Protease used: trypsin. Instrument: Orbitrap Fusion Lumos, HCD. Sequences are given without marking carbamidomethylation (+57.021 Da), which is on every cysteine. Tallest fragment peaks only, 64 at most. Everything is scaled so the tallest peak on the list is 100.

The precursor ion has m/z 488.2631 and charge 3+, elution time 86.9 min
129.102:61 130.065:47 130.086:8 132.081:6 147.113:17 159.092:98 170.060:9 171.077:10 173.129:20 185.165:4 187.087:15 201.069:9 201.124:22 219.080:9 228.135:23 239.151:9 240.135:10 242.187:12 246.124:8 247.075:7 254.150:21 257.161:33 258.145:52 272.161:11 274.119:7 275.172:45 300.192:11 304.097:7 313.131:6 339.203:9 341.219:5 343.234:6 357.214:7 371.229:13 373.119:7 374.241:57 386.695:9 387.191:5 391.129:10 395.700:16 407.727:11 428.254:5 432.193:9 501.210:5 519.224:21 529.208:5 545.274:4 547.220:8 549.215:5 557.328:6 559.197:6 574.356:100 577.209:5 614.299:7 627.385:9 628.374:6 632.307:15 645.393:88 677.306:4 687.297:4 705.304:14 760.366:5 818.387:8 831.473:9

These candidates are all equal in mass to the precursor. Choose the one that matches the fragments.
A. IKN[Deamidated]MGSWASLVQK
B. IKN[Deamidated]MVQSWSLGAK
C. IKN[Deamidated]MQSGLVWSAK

A, peptide IKN[Deamidated]MGSWASLVQK. Ion matches (b and y): 11 for A, 4 for B and 4 for C.

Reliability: secure
Assignments: 129.10 y1-H2O; 130.09 y1-NH3; 147.11 y1; 159.09 imm(W); 173.13 int SL-CO; 201.12 int SL; 219.08 int N[Deamidated]M-CO; 228.14 int VQ; 242.19 b2; 246.12 int SW-CO; 247.08 int N[Deamidated]M; 254.15 int ASL-H2O; 257.16 y2-H2O; 258.15 y2-NH3; 272.16 int ASL; 274.12 int SW; 275.17 y2; 300.19 int SLV; 304.10 int N[Deamidated]MG; 339.20 b3-H2O; 341.22 int LVQ; 357.21 b3; 371.23 int ASLV; 374.24 y3; 391.13 int N[Deamidated]MGS; 407.73 y7-NH3^2; 428.25 int SLVQ; 432.19 int KN[Deamidated]MG; 545.27 b5; 557.33 y5-NH3; 574.36 y5; 614.30 b6-H2O; 627.39 y6-H2O; 632.31 b6; 645.39 y6; 818.39 b7; 831.47 y7